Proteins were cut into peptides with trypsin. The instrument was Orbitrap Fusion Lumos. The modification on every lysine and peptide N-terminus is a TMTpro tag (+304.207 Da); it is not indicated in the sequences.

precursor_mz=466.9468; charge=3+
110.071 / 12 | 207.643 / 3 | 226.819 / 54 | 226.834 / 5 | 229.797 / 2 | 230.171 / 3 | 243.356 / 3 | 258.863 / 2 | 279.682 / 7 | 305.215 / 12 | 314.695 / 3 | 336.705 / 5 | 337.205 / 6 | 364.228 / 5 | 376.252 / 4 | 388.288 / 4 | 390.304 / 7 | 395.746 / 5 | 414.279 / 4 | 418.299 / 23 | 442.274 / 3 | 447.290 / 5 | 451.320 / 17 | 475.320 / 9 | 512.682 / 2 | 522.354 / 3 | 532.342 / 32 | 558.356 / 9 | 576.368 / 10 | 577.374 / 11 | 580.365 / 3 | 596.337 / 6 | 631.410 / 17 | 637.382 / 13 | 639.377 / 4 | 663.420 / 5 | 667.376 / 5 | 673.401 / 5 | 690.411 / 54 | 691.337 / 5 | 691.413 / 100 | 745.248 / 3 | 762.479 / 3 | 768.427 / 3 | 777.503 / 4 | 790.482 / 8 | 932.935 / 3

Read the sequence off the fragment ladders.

In neutral form, the 3+ precursor at m/z 466.9468 has a mass of 1397.819 Da.

In the y series, reading runs from the C-terminus and begins at water plus a proton (19.018):
y1 451.320: +432.302 = K(+304.21)
y2 580.365: +129.045 = E
y3 637.382: +57.017 = G
y4 768.427: +131.045 = M
The gap from the last y ion to the whole peptide (MH+) is 630.40, which corresponds to residues left unassigned

b series read N-terminus first; origin at a proton (1.007):
b1 418.299: +417.292 = L/I with the terminal +304.21
b2 532.342: +114.043 = N
b3 631.410: +99.068 = V

The matching peptide is LNVMGEK; 1397.820 Da is its calculated mass. The mass differences alone cannot distinguish L from I.

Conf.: 99%
Matched peaks: 305.215 [whole tag], 390.304 [a1], 418.299 [b1], 451.320 [y1], 532.342 [b2], 580.365 [y2], 631.410 [b3], 637.382 [y3], 768.427 [y4]